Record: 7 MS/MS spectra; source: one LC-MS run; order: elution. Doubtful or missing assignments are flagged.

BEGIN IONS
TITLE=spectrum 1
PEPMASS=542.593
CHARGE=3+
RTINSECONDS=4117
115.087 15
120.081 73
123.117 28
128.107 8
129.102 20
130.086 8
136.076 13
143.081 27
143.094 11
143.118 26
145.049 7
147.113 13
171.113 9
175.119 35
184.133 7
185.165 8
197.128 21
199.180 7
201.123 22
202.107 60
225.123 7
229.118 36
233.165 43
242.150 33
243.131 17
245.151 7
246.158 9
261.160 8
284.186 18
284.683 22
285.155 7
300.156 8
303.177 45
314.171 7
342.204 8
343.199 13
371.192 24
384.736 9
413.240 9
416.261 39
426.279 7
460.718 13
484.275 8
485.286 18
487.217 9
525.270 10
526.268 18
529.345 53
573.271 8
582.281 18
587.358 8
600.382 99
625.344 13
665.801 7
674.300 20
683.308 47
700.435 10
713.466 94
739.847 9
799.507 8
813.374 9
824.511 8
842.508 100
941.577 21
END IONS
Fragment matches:
175.12 y1 +R
625.34 y5
582.28 y10^2
683.31 y12^2 +SD
739.85 y13^2 +I
261.16 b2 +FI
573.27 y10-H2O^2
674.30 y12-H2O^2
233.17 a2
343.20 int. SVVG
120.08 immonium F
Best match: FISDKDASVVGFFR plus a calcium ion in place of two protons (+37.947 Da), site not determined
Confidence: 40%

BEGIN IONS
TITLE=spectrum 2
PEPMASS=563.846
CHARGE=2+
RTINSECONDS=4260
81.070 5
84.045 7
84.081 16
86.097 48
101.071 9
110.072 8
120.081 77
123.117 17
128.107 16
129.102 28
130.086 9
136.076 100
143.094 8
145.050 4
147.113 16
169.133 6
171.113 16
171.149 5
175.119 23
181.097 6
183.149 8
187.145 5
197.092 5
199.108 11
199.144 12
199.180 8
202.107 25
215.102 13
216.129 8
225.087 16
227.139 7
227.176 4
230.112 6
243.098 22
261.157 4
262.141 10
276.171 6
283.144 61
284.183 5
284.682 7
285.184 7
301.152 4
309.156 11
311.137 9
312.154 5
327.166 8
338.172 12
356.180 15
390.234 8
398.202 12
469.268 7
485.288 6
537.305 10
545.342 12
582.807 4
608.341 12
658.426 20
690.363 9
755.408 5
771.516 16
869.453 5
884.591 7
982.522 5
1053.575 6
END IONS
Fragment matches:
175.12 y1 +R
658.43 y5
771.52 y6 +L
884.59 y7 +L
243.10 b2 +(ac)-AE
356.18 b3 +L
469.27 b4 +L
225.09 b2-H2O
338.17 b3-H2O
215.10 a2
84.05 immonium E-H2O
84.08 immonium K-NH3
86.10 immonium L/I
Best match: (ac)-AELLEIIKR
Confidence: 75%

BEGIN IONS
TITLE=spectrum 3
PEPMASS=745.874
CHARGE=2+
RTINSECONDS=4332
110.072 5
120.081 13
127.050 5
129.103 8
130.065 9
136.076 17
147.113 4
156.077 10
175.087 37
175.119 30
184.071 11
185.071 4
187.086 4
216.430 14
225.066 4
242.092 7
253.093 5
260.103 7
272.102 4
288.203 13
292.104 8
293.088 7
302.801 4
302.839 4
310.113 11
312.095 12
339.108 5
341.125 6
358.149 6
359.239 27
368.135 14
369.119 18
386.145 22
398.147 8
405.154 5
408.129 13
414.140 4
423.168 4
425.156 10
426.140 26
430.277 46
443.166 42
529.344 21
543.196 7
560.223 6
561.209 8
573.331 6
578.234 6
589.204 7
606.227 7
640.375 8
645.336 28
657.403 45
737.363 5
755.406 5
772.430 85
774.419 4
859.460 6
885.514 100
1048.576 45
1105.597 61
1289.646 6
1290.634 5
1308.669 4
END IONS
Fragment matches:
175.12 y1 +R
288.20 y2 +L
359.24 y3 +A
430.28 y4 +A
529.34 y5 +V
657.40 y6 +Q
772.43 y7 +D
885.51 y8 +L
1048.58 y9 +Y
1105.60 y10 +G
386.15 b3 +(fo)-GNW
443.17 b4 +G
606.23 b5 +Y
640.38 y6-NH3
755.41 y7-NH3
368.14 b3-H2O
369.12 b3-NH3
425.16 b4-H2O
426.14 b4-NH3
589.20 b5-NH3
358.15 a3
578.23 a5
737.36 prec-NH3^2
136.08 immonium Y
Best match: (fo)-GNWGYLDQVAALR
Confidence: 40%

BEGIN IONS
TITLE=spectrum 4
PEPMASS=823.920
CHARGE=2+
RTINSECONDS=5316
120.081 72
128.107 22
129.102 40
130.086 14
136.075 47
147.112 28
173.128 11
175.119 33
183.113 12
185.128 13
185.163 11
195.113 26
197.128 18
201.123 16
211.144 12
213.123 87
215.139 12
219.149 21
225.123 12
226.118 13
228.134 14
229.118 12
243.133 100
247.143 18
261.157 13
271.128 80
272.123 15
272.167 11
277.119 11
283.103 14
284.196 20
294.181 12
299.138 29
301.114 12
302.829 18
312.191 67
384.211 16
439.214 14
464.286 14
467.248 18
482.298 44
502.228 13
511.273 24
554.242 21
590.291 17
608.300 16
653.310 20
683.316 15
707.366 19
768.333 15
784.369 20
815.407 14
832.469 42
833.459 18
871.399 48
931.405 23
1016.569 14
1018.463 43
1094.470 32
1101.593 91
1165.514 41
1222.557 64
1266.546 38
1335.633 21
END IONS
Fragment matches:
175.12 y1 +R
511.27 y4 +QHA
683.32 y6 +GD
784.37 y7 +T
871.40 y8 +S
1018.46 y9 +F
1222.56 y11 +GF
1335.63 y12 +L
213.12 b2 +(ac)-LG
312.19 b3 +V
482.30 b5 +LG
195.11 b2-H2O
294.18 b3-H2O
464.29 b5-H2O
128.11 a1
185.13 a2
284.20 a3
815.41 prec-NH3^2
301.11 int. GDQ
120.08 immonium F
Best match: (ac)-LGVLGFFSTGDQHAR
Confidence: 70%

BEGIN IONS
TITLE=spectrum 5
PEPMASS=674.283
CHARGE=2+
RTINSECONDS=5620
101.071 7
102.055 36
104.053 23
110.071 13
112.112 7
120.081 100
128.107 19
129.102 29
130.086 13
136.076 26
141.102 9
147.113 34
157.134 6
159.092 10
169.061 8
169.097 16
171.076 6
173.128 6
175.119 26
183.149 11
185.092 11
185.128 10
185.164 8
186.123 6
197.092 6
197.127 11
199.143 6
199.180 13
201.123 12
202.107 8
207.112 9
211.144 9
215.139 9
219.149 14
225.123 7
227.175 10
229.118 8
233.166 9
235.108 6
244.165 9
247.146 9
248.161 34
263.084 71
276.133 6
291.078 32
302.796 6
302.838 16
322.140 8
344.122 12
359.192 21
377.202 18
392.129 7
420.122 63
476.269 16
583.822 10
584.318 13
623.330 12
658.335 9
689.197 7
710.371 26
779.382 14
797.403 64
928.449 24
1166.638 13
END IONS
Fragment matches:
147.11 y1 +K
248.16 y2 +T
377.20 y3 +E
476.27 y4 +V
623.33 y5 +F
710.37 y6 +S
797.40 y7 +S
928.45 y8 +M
291.08 b2 +C(pyrocam)F
420.12 b3 +E
129.10 y1-H2O
130.09 y1-NH3
359.19 y3-H2O
779.38 y7-H2O
263.08 a2
392.13 a3
201.12 int. VE-CO
207.11 int. SF-CO
219.15 int. FV-CO
229.12 int. VE
235.11 int. SF
247.15 int. FV
322.14 int. SSF
102.06 immonium E
104.05 immonium M
120.08 immonium F
Best match: C(pyrocam)FEMSSFVETK
Confidence: 75%

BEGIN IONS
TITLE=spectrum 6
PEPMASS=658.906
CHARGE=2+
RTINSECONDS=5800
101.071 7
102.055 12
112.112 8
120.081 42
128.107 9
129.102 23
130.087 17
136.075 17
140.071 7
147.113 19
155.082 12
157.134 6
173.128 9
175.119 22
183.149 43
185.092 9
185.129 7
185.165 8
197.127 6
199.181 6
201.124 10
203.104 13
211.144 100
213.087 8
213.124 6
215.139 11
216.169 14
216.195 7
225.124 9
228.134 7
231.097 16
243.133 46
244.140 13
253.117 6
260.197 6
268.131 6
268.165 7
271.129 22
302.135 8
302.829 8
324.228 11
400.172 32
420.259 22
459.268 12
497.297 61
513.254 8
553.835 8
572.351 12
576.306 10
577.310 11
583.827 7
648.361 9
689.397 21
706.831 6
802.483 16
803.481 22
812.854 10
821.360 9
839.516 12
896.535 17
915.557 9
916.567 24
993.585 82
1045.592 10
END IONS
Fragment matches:
175.12 y1 +R
459.27 y4 +GLN
572.35 y5 +L
839.52 y8 +PGL
420.26 y8^2
896.54 y9 +G
993.59 y10 +P
497.30 y10^2
553.84 y11^2 +L
211.14 b2 +(+26)-LA
324.23 b3 +L
112.11 a1
183.15 a2
268.17 int. LPG
Best match: (+26)-LALPGPGLLGLNR
Confidence: 80%

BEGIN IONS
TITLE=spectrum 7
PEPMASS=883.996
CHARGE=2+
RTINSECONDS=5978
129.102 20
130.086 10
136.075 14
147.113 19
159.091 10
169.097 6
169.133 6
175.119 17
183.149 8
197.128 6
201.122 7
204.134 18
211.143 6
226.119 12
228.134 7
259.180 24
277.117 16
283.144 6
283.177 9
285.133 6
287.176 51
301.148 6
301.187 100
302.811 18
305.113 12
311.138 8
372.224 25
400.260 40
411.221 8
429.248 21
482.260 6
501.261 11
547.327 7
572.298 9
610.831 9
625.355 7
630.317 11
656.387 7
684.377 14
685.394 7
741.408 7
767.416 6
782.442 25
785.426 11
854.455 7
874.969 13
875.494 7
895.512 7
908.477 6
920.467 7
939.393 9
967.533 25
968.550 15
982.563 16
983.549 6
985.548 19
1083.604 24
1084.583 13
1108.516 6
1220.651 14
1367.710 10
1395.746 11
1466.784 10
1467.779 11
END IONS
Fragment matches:
147.11 y1 +K
204.13 y2 +G
301.19 y3 +P
372.22 y4 +A
501.26 y5 +E
572.30 y6 +A
685.39 y7 +I
782.44 y8 +P
895.51 y9 +L
982.56 y10 +S
1083.60 y11 +T
1220.65 y12 +H
610.83 y12^2
1367.71 y13 +F
287.18 b2 +(+26)-LF
400.26 b3 +L
547.33 b4 +F
684.38 b5 +H
785.43 b6 +T
985.55 b8 +SL
1395.75 b12
1466.78 b13 +A
129.10 y1-H2O
130.09 y1-NH3
283.18 y3-H2O
767.42 b6-H2O
854.46 b7-H2O
967.53 b8-H2O
259.18 a2
656.39 a5
875.49 prec-NH3^2
169.10 int. AP
183.15 int. LP-CO
201.12 int. SL
211.14 int. LP
226.12 int. APG
285.13 int. FH
411.22 int. PIAE
482.26 int. PIAEA
1467.78 b13+i
Best match: (+26)-LFLFHTSLPIAEAPGK
Confidence: 90%
PTMs: an acetaldehyde adduct on the N-terminus; Theoretical neutral mass: 1765.9767 Da; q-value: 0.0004; Residues the ladder does not order: L1-F2

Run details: Species sampled: Mus musculus. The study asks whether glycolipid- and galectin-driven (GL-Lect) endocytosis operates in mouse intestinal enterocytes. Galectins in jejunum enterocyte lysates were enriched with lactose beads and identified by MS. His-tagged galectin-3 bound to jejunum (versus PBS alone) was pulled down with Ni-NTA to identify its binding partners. Sample conditions: strain: C57BL/6; material: jejunum enterocytes. Enzymatic digestion was performed using trypsin. Precursors were fragmented using HCD.